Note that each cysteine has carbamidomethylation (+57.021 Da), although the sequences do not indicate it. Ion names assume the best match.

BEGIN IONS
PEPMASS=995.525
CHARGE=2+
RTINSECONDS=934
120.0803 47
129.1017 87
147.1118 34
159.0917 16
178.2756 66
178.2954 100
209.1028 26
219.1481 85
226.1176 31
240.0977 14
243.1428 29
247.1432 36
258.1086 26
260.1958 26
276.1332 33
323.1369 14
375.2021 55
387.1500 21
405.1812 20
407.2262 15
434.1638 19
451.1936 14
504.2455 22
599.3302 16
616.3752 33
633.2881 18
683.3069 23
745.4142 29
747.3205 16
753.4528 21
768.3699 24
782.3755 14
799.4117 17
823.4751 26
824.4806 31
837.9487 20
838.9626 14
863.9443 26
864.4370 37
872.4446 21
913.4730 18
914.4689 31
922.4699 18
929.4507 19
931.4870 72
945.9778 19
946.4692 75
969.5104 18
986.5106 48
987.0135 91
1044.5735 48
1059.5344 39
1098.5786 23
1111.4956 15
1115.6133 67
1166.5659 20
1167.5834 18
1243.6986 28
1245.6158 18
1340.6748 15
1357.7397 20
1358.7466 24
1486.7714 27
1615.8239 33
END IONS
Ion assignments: y1+ +K = 147.1118, y2+ +L = 260.1958, y5+ +NNK = 616.3752, y6+ +E = 745.4142, y7+ +W = 931.4870, y8+ +L = 1044.5735, y9+ +A = 1115.6133, y10+ +K = 1243.6986, y11+ +N = 1357.7397, y12+ +E = 1486.7714, y13+ +E = 1615.8239, y14++ +Q = 872.4446, y15++ +F = 945.9778, b2+ +VF = 247.1432, b3+ +Q = 375.2021, b4+ +E = 504.2455, b5+ +E = 633.2881, b6+ +N = 747.3205, b8+ +KA = 946.4692, b9+ +L = 1059.5344, b10+ +W = 1245.6158, b15++ = 922.4699, y1-H2O+ = 129.1017, y7-H2O+ = 913.4730, y7-NH3+ = 914.4689, y9-NH3+ = 1098.5786, y13-H2O++ = 799.4117, y14-NH3++ = 863.9443, b8-NH3+ = 929.4507, a2+ = 219.1481, p-H2O++ = 986.5106, p-NH3++ = 987.0135, int QE-H2O = 240.0977, int NK = 243.1428, int QE = 258.1086, int FQ = 276.1332, int QEE = 387.1500, Imm-F = 120.0803, Imm-W = 159.0917, y11+ isotope = 1358.7466
Candidate: VFQEENKALWENNKLK - 99%
Modifications: none
Formula: C90H140N24O27
Share of listed intensity explained: 70%
Cleavages seen: 13 of 15
Protein: Protein chibby homolog 2 (Cby2, Q32MG2)
Protein's organism: Mus musculus
Stretches of unproven order: N12-K14

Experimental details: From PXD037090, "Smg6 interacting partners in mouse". Source species: Mus musculus. Protease used: trypsin. Recorded with HCD fragmentation (instrument: LTQ Orbitrap Elite).